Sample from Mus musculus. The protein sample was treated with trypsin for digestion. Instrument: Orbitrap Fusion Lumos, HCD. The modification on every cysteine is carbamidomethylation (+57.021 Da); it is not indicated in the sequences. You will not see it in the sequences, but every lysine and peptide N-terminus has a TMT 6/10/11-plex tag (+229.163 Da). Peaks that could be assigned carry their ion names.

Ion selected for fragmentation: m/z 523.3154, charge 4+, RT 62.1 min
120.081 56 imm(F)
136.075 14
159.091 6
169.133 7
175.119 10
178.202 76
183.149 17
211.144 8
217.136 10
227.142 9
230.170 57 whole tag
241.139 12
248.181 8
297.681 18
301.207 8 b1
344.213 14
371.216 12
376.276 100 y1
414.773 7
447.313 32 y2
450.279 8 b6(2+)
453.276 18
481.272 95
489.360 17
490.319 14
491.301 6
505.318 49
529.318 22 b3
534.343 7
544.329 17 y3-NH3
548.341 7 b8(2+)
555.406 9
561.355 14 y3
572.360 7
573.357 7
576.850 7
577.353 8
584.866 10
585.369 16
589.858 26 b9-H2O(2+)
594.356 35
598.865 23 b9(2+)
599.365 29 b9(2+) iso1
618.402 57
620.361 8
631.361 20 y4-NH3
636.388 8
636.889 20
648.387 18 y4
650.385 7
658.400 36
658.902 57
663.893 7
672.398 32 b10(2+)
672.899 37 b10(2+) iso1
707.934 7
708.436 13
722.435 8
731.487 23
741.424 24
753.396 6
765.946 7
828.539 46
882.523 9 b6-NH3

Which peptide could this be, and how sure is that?
1) ALDLTRPVTFVSNAK	0.99